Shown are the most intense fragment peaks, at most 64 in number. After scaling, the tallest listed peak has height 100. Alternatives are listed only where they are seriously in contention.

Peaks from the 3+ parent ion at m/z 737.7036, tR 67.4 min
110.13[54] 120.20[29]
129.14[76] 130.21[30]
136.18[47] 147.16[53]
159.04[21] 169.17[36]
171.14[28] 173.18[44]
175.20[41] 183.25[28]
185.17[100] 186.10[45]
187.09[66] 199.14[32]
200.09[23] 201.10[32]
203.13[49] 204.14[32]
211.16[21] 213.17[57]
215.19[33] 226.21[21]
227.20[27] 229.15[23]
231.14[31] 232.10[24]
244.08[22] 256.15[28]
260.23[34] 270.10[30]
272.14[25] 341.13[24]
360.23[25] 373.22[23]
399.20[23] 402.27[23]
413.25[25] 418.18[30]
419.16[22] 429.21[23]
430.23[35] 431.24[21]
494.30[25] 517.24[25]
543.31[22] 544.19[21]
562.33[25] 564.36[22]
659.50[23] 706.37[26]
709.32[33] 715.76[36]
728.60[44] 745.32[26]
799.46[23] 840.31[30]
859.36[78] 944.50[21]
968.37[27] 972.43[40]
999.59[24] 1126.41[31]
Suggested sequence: RFNVNNNIISAQMDYAGGVK
Est. probability: 98%
Other possibilities: none
Mods: none
Elemental formula: C95H151N29O30S
Calculated mass: 2210.0902 Da
Precursor mass error: -0.6 ppm
Stretches of unproven order: R1-N3, S10-A11, D14-Y15, G17-V19
Fragment ions:
129.14,a1 or y1-H2O
136.18,imm. Y
147.16,y1
229.15,y2-NH3
360.23,y4
373.22,b6^2
413.25,y5-H2O
418.18,b3
430.23,b7^2
431.24,y5
517.24,b4
543.31,b9^2
709.32,y7
745.32,b6
840.31,y8
859.36,b7
944.50,a8
968.37,y9
972.43,b8
1126.41,y11

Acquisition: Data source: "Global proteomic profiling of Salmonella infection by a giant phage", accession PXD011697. The material is from Salmonella phage SPN3US. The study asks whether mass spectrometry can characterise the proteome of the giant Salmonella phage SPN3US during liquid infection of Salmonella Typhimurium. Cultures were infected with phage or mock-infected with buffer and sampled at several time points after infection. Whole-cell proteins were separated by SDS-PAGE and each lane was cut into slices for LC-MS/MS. Sample details: material: cells; medium: M9CA medium with glucose. Cleaved with trypsin. Spectra were acquired on Orbitrap Fusion Lumos. Fragment masses are of low resolution, good to about 0.5 m/z.